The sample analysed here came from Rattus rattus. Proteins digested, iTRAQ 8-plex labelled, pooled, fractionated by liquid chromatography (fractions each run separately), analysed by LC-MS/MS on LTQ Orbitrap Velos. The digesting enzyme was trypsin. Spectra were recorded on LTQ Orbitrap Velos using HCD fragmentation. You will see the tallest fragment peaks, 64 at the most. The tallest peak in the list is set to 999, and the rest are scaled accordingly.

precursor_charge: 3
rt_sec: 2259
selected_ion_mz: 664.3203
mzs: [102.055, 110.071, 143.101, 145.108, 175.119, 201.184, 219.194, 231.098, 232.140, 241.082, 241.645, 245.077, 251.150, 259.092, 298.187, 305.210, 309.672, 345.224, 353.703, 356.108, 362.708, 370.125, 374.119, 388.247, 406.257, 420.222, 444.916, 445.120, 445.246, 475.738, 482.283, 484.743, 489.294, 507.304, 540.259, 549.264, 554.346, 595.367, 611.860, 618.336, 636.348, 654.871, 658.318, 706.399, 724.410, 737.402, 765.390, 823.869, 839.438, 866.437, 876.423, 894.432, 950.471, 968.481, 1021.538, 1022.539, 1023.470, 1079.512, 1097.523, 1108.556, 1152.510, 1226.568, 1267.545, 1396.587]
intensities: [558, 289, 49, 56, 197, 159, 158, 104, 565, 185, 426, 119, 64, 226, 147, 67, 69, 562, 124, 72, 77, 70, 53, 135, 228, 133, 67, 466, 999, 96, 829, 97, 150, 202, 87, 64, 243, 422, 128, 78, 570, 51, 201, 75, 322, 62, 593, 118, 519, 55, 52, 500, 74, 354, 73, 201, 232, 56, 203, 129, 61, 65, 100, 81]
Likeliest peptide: (+304.21)-TTEEEEEDELHIGR - 0.99
Modified residues: an iTRAQ 8-plex tag on the N-terminus
Elemental formula: C75[13C]7H131N22[15N]O34
Monoisotopic mass: 1989.9434 Da
Explained intensity: 77%
Protein: Low-density lipoprotein receptor-related protein 8 (Lrp8, A6JYS8)
Observed mass: 1989.939 Da
Order not fixed by the main ion series: none
Peak annotations:
y1: 175.119
y2: 232.140
y3: 345.224
y4: 482.283
y4(2+): 241.645
y5: 595.367
y5(2+): 298.187
y6: 724.410
y6(2+): 362.708
y7: 839.438
y7(2+): 420.222
y8: 968.481
y8(2+): 484.743
y9: 1097.523
y9(2+): 549.264
y10: 1226.568
b1: 406.257
b2: 507.304
b3: 636.348
b4: 765.390
b5: 894.432
b6: 1023.470
b7: 1152.510
b8: 1267.545
b9: 1396.587
b11(2+): 823.869
y6-H2O: 706.399
y6-H2O(2+): 353.703
y8-H2O: 950.471
y8-H2O(2+): 475.738
y9-H2O: 1079.512
y9-H2O(2+): 540.259
b2-H2O: 489.294
b3-H2O: 618.336
b5-H2O: 876.423
a4: 737.402
a5: 866.437
prec-H2O(3+): 658.318
TE internal: 231.098
EE-H2O internal: 241.082
ED internal: 245.077
LH internal: 251.150
EE internal: 259.092
EED-H2O internal: 356.108
EED internal: 374.119
imm E: 102.055
imm H: 110.071
whole tag: 305.210